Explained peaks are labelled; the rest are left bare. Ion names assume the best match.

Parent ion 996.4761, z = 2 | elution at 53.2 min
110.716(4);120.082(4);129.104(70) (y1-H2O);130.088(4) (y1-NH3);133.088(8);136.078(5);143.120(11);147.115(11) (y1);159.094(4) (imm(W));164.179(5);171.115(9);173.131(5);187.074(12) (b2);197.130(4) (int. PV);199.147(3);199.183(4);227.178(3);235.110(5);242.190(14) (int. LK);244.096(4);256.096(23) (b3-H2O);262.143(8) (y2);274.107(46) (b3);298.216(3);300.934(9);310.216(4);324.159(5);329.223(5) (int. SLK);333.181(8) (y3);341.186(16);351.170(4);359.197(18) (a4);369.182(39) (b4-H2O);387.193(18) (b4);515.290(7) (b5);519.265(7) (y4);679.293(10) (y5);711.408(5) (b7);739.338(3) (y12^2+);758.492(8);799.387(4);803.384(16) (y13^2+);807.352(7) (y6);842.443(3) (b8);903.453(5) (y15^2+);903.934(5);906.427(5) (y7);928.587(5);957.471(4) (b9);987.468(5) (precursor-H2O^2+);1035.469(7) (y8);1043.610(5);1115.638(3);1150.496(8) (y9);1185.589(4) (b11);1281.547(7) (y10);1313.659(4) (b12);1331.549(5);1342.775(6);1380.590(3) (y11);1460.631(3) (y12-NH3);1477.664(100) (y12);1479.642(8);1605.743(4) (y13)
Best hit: GESLKPVMDEVQC[+57.0215]WADK, probability 0.99
Modifications: carbamidomethylation on C13; Elemental formula: C85H134N22O29S2; Theoretical neutral mass: 1990.9128 Da; Precursor error: +12.4 ppm; Cleavages seen: 15 of 16; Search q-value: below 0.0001; Neutral mass: 1990.938 Da; Order not shown by the fragments: G1-E2

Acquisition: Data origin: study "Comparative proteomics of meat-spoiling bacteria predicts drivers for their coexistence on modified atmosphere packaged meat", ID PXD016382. Sample details: material: bacterial cells; medium: meat simulation medium; time: exponential growth phase. Protein digestion was performed with trypsin. Setup: Q Exactive HF-X, HCD.